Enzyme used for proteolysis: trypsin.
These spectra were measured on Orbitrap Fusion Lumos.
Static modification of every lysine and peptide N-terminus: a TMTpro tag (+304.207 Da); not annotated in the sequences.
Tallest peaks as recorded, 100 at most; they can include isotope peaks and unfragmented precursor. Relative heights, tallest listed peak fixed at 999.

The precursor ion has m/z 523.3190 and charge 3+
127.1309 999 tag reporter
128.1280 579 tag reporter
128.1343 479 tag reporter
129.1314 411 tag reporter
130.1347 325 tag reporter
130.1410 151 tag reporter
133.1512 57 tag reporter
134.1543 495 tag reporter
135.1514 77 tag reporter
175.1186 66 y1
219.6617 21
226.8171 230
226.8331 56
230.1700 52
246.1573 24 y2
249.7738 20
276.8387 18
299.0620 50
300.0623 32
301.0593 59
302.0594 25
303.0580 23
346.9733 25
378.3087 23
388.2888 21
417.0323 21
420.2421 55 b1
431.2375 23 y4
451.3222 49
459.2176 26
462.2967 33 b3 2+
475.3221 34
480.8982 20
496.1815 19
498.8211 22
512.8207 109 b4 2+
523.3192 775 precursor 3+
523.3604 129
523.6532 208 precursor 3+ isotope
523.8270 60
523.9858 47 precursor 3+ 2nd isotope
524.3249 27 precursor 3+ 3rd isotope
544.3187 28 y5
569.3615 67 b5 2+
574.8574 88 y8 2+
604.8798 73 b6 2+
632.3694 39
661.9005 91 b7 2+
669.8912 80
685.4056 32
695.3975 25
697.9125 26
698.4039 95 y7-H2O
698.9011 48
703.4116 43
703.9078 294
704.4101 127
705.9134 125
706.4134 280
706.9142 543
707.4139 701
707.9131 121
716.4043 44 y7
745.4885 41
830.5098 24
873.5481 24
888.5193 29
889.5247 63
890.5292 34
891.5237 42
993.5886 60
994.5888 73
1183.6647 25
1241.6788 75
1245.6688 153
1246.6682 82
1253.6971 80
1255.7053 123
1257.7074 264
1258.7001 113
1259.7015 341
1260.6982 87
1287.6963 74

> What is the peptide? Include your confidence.
#1 DKATLANAR 99%

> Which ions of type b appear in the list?
b1, b3, b4, b5, b6 and b7.

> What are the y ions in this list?
y1, y2, y4, y5, y7 and y8.

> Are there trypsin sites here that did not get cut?
1, C-terminal to K2.

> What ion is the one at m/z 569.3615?
m/z 569.3615 = b5 2+; the first 5 residues (DKATL), charge 2+.